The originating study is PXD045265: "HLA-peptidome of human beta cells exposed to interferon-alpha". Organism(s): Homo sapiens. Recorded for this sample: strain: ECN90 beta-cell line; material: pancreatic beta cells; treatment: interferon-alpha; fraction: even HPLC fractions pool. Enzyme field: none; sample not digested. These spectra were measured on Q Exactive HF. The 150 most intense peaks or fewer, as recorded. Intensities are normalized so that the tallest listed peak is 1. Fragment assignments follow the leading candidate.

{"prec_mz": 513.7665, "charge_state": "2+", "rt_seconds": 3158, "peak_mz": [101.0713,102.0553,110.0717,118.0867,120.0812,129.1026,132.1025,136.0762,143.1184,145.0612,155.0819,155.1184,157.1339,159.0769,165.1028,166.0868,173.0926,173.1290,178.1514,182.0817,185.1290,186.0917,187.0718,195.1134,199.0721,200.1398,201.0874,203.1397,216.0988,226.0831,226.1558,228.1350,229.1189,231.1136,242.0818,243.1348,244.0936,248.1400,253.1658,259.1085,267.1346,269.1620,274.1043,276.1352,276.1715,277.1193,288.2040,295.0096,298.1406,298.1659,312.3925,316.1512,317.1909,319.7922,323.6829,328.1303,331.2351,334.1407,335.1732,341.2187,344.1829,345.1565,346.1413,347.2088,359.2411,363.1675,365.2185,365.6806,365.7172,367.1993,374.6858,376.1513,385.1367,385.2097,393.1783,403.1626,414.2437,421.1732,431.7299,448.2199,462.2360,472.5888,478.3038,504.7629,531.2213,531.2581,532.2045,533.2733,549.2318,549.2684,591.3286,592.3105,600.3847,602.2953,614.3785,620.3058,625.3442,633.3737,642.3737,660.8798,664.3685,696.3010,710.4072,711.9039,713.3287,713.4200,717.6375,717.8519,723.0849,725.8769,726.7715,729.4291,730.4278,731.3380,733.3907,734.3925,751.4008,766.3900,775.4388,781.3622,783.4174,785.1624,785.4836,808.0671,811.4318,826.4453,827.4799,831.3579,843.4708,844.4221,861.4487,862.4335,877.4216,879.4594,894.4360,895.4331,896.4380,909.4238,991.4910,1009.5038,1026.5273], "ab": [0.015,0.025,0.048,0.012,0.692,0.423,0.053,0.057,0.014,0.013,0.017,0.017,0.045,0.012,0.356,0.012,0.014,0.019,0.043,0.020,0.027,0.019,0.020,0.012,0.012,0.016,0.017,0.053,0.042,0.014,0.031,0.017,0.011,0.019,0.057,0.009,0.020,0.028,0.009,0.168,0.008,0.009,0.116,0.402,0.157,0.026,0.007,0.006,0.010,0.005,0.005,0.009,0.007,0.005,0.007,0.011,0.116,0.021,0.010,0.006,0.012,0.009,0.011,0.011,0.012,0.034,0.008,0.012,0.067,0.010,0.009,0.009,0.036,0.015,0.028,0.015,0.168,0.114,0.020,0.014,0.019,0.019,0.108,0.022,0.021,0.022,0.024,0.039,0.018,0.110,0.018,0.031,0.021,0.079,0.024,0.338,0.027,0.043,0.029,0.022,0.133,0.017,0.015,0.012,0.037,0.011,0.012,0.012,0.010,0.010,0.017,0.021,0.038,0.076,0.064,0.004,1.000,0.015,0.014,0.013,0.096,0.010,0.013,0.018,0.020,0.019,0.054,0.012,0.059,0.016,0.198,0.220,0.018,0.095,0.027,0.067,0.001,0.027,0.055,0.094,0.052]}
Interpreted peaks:
751.4008  y(7)
120.0812  immonium F
276.1352  b(2)
862.4335  y(8)-NH3
861.4487  y(8)-H2O
259.1085  b(2)-NH3
276.1715  int. FK
664.3685  y(6)
274.1043  int. SGE
331.2351  y(3)
421.1732  int. SGEF
478.3038  y(4)
879.4594  y(8)
895.4331  b(8)
733.3907  y(7)-H2O
203.1397  y(2)
132.1025  y(1)
1026.5273  prec
216.0988  int. QS
363.1675  b(3)
248.1400  a(2)
277.1193  int. EF
102.0553  immonium E
532.2045  b(5)-NH3
504.7629  prec-H2O++
531.2213  b(5)-H2O
334.1407  int. GEF
187.0718  int. GE
462.2360  int. GEFK
877.4216  b(8)-H2O
549.2318  b(5)
696.3010  b(6)
200.1398  int. KA
403.1626  b(4)-NH3
101.0713  immonium Q
448.2199  b(8)++
145.0612  int. SG
159.0769  int. GE-CO
347.2088  int. FKA
346.1413  b(3)-NH3
367.1993  y(7)-H2O++
335.1732  a(3)
345.1565  b(3)-H2O
323.6829  y(6)-H2O++
734.3925  y(7)-H2O 13C
896.4380  b(8) 13C
ID: FQSGEFKAL [99%]
Mods: none | Calculated mass: 1025.5182 Da | Precursor error: +0.2 ppm | Share of listed intensity explained: 55% | Bond coverage: 7 of 8 | Source protein: DNA-directed RNA polymerase, mitochondrial (POLRMT, O00411) | Taxon: Homo sapiens | Residues whose order the peaks leave open: G4-E5
Another precursor seems to contribute: ALNEQIARL (2+), giving b(2) 185.1290, y(2) 288.2040, y(3) 359.2411, y(5) 600.3847, y(6) 729.4291, y(7) 843.4708